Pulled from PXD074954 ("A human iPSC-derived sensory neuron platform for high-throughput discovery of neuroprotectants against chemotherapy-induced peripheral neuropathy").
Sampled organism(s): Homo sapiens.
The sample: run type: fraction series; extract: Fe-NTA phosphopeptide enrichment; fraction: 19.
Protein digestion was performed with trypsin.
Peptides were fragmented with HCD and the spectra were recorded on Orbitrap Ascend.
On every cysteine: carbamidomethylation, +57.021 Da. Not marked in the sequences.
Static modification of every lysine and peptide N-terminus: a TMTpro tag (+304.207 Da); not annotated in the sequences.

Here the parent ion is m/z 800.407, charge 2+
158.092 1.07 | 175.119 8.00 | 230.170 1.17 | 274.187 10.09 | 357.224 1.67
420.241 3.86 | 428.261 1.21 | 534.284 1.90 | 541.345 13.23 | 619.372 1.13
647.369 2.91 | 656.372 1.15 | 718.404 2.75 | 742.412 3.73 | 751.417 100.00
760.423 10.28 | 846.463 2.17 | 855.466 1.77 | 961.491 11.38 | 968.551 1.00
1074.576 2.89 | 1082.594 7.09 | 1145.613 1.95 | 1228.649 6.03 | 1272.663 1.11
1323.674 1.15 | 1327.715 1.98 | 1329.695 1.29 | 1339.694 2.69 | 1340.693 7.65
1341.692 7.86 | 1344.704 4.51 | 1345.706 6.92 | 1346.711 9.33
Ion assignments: 175.119 y_1+ +R, 274.187 y_2+ +V, 420.241 b_1+ +D, 534.284 b_2+ +N, 647.369 b_3+ +L, 718.404 b_4+ +A, 846.463 b_5+ +Q, 961.491 b_6+ +D, 1074.576 b_7+ +L, 1145.613 b_8+ +A, 158.092 y_1-NH3+, 357.224 y_3-H3PO4+, 428.261 y_4-H3PO4+, 541.345 y_5-H3PO4+, 656.372 y_6-H3PO4+, 855.466 y_8-H3PO4+, 968.551 y_9-H3PO4+, 1082.594 y_10-H3PO4+, 1228.649 b_9-H3PO4+, 1327.715 b_10-H3PO4+, 619.372 a_3+, 751.417 parent-H3PO4++
Call: DNLAQDLAT(ph)VR
Match confidence: 99%
PTMs: phosphorylation on T9
Molecular formula: C58[13C]7H112N17[15N]2O25P
Calculated monoisotopic mass: 1598.7990 Da
Cleavages seen: 10 of 10
Protein match: Glial fibrillary acidic protein (GFAP, P14136)
Organism: Homo sapiens
Observed mass: 1598.799 Da
Order not shown by the fragments: none